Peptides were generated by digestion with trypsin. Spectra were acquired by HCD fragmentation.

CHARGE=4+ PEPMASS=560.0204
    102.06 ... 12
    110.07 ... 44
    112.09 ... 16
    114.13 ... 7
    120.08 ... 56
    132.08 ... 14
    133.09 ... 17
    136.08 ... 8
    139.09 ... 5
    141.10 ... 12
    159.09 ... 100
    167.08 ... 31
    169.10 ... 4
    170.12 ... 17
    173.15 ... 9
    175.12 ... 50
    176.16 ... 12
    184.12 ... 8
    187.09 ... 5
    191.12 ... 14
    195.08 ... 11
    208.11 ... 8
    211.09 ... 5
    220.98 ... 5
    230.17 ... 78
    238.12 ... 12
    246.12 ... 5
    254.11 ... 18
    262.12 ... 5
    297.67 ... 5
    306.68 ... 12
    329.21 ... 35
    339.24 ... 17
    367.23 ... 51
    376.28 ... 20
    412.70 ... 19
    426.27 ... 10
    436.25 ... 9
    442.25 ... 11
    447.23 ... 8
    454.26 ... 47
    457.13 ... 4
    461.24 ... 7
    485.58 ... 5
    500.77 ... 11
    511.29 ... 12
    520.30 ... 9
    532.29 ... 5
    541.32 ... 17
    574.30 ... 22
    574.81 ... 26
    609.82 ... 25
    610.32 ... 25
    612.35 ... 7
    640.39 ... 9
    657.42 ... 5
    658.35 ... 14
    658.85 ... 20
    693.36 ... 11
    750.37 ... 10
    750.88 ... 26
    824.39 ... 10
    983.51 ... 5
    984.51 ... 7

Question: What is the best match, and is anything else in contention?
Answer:
- [+229.1629]-HSWDS[+79.9663]PAFNNDVVQRR (confidence 98%)

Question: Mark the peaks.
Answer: 110.07: imm(H), 112.09: imm(R-NH3), 120.08: imm(F), 141.10: int PA-CO, 159.09: imm(W), 169.10: int PA, 175.12: y1, 184.12: b1²⁺, 230.17: tag ion, 262.12: int FN, 329.21: y5²⁺, 339.24: a1, 367.23: b1, 412.70: b5-H3PO4²⁺, 426.27: a2, 436.25: b2-H2O, 442.25: y3-NH3, 454.26: b2, 500.77: y8²⁺, 541.32: y4-NH3, 574.30: y9²⁺, 574.81: y9²⁺ isotope, 609.82: y10²⁺, 610.32: y10²⁺ isotope, 612.35: a3, 640.39: y5-NH3, 657.42: y5, 658.35: y11²⁺, 658.85: y11²⁺ isotope, 750.37: y13-H3PO4²⁺, 824.39: b5-H3PO4, 983.51: y8-NH3